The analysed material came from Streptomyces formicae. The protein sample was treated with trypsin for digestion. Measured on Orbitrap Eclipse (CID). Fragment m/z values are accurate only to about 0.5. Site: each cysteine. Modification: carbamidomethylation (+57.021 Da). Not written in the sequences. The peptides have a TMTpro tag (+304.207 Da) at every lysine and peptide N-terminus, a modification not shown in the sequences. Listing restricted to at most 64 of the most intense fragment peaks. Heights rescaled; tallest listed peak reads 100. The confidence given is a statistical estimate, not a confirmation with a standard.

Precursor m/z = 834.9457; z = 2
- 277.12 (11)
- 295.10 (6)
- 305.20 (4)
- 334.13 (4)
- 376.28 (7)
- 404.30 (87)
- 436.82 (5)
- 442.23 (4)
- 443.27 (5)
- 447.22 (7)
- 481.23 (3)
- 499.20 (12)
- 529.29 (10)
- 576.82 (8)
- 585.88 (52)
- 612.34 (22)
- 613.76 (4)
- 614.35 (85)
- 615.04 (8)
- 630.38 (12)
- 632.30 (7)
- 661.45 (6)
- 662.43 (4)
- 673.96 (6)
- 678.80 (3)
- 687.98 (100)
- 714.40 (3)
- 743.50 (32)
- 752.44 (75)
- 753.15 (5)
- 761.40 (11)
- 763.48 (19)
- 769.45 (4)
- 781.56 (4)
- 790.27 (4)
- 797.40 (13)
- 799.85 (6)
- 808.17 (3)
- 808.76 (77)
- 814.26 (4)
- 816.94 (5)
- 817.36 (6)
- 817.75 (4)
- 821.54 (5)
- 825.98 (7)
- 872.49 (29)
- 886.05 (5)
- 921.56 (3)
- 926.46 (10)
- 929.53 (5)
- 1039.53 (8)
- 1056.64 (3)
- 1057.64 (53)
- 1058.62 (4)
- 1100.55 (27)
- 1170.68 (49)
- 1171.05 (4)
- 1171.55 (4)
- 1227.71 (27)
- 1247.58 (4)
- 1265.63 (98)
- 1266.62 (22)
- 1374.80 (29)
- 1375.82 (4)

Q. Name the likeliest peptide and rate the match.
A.
  VPEIEGQLGFEF (99%)

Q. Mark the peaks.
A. 295.10 (y2), 442.23 (y3), 499.20 (y4), 612.34 (y5), 797.40 (y7), 926.46 (y8), 1039.53 (y9), 1265.63 (y11), 404.30 (b1), 630.38 (b3), 743.50 (b4), 872.49 (b5), 929.53 (b6), 1057.64 (b7), 1170.68 (b8), 1227.71 (b9), 1374.80 (b10), 277.12 (y2-H2O), 481.23 (y4-H2O), 1247.58 (y11-H2O), 376.28 (a1), 825.98 (parent-H2O^2), 1058.62 (b7 M+1), 1266.62 (y11 M+1), 1375.82 (b10 M+1)

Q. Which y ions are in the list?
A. y2, y3, y4, y5, y7, y8, y9 and y11.